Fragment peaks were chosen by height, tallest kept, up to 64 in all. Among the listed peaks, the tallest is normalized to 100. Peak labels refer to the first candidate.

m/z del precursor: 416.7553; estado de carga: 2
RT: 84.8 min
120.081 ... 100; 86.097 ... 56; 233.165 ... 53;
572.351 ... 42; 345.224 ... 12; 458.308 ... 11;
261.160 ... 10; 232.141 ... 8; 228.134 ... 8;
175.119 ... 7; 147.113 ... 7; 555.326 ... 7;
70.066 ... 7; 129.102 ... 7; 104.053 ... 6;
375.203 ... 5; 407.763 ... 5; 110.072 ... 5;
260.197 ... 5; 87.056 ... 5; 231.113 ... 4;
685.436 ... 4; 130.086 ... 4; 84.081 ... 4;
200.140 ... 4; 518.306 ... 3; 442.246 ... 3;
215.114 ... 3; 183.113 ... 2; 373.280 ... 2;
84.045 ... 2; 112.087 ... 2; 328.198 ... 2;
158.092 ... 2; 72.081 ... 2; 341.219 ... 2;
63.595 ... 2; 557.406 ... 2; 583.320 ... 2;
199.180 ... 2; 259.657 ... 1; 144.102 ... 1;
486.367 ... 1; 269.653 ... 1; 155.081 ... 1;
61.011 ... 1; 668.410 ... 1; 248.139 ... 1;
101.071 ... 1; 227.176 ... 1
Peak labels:
mz,ion
120.081,immonium F
86.097,immonium L/I
233.165,a2
572.351,y5
345.224,y3
458.308,y4
261.160,b2
232.141,y2
228.134,internal-LN
175.119,y1
555.326,y5-NH3
375.203,b3
87.056,immonium N
685.436,y6
200.140,internal-LN-CO
215.114,y2-NH3
112.087,immonium R-NH3
328.198,y3-NH3
158.092,y1-NH3
341.219,internal-LNL
199.180,internal-LI-CO
668.410,y6-NH3
227.176,internal-LI
Candidates:
- FLNLIGR (confidence 99%)
Modifications: none
Mass error: -0.8 ppm
Share of listed intensity explained: 80%
Observed mass: 831.496 Da

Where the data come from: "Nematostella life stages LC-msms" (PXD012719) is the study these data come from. The sample under study is from Nematostella vectensis. Proteolysis: trypsin. Acquisition: HCD on Q Exactive.